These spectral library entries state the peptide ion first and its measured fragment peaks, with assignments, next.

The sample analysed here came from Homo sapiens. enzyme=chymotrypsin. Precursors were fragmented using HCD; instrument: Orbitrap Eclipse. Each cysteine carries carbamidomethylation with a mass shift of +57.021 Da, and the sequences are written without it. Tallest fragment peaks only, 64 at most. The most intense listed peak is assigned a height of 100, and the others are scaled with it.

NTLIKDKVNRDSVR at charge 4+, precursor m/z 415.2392
120.081 7
126.055 5
129.066 6
129.102 66
136.076 10
143.081 9
169.133 4
171.076 9
175.119 20 y1
181.567 5
187.144 25 int. TL-CO
188.103 9 a2
197.129 11 int. TL-H2O
199.180 18
215.139 14 int. TL
216.098 5 b2
225.124 4
226.119 7
240.134 5
244.129 5 int. KD
319.513 4
325.189 4 y8(3+)
344.976 32
361.219 22 y3
373.699 16 y6(2+)
379.029 7
395.223 7
397.039 21
399.482 5
399.732 5
400.555 11
406.229 16 y10(3+)
423.233 34 y7(2+)
443.925 20 y11(3+)
447.252 7
476.247 6 y4
478.767 7 y8-NH3(2+)
481.619 11 y12(3+)
481.954 12 y12(3+) iso1
487.280 71 y8(2+)
503.955 4
504.285 6
512.626 7
515.301 7 y13(3+)
518.628 5
518.964 8
536.283 11 y9-NH3(2+)
544.794 76 y9(2+)
549.784 4
581.312 4
599.833 7 y10-H2O(2+)
600.331 15 y10-NH3(2+)
608.841 100 y10(2+)
613.334 4
613.833 8
614.334 8 y5-H2O
648.838 8
656.870 6 y11-NH3(2+)
665.382 47 y11(2+)
669.853 4
670.375 17
729.363 10 y6-NH3
828.431 7 y7-NH3
856.460 5
Conf.: 0.99